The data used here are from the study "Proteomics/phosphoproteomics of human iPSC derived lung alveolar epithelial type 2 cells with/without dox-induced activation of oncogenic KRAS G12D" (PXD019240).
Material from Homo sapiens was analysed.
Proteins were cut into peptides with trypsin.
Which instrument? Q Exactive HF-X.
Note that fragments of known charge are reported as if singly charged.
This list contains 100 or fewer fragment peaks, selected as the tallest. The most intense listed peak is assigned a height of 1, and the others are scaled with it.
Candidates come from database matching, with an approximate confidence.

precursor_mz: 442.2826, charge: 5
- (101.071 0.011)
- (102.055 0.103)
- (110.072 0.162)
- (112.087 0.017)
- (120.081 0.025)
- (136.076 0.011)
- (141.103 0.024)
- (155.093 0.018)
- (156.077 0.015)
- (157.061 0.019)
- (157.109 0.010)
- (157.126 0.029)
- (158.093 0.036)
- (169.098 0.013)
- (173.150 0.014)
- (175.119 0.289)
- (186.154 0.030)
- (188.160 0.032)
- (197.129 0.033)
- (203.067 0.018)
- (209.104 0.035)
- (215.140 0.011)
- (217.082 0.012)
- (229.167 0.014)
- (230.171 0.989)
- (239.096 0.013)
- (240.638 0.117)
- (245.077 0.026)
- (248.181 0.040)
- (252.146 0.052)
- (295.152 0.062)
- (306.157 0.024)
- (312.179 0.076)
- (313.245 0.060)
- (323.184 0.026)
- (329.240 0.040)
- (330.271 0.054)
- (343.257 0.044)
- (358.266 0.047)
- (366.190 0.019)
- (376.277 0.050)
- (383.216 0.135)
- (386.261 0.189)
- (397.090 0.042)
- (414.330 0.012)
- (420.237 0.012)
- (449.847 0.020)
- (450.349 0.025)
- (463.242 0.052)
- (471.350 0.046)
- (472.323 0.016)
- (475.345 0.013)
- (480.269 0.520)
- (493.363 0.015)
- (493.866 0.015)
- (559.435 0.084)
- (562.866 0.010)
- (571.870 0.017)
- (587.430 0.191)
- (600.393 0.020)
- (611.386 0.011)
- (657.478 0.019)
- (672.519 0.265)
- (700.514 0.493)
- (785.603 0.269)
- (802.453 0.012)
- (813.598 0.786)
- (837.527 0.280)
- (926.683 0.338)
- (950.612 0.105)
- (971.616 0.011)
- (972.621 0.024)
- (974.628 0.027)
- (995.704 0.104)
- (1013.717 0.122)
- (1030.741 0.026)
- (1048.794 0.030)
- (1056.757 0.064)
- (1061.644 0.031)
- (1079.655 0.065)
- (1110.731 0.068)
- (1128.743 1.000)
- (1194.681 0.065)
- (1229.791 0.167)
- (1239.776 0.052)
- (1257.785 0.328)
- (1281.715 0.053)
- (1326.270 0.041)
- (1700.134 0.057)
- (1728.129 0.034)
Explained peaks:
175.119  y1 +R
312.179  y2 +H
383.216  y3 +A
480.269  y4 +P
240.638  y4(2+)
837.527  y5 +K[TMT6plex]
950.612  y6 +L
1079.655  y7 +E
1194.681  y8 +D
1281.715  y9 +S
587.430  b1 +[TMT6plex]-K[TMT6plex]
700.514  b2 +L
813.598  b3 +I
926.683  b4 +L
1013.717  b5 +S
1128.743  b6 +D
1257.785  b7 +E
1728.129  b9 +LK[TMT6plex]
157.109  y1-H2O
158.093  y1-NH3
295.152  y2-NH3
366.190  y3-NH3
463.242  y4-NH3
1061.644  y7-H2O
995.704  b5-H2O
1110.731  b6-H2O
1239.776  b7-H2O
559.435  a1
672.519  a2
785.603  a3
1229.791  a7
1700.134  a9
141.103  internal PA-CO
169.098  internal PA
203.067  internal SD
209.104  internal AH
217.082  internal DE-CO
245.077  internal DE
306.157  internal PAH
471.350  internal LK[TMT6plex]
600.393  internal ELK[TMT6plex]
102.055  imm E
110.072  imm H
112.087  imm R-NH3
230.171  tag ion
Best candidate: [TMT6plex]-K[TMT6plex]LILSDELK[TMT6plex]PAHR
Confidence in the match: 99%
Mods: a TMT 6/10/11-plex tag on the N-terminus, a TMT 6/10/11-plex tag on K1 and a TMT 6/10/11-plex tag on K9
Elemental formula: C92[13C]12H178N23[15N]3O25
Calculated mass: 2206.3770 Da
Error: -0.2 ppm
Intensity explained: 85%
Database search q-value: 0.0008
Protein: Phosphatidylinositol 4-kinase beta (PI4KB, Q9UBF8)
Organism: Homo sapiens
Precursor neutral mass: 2206.377 Da
Order not shown by the fragments: none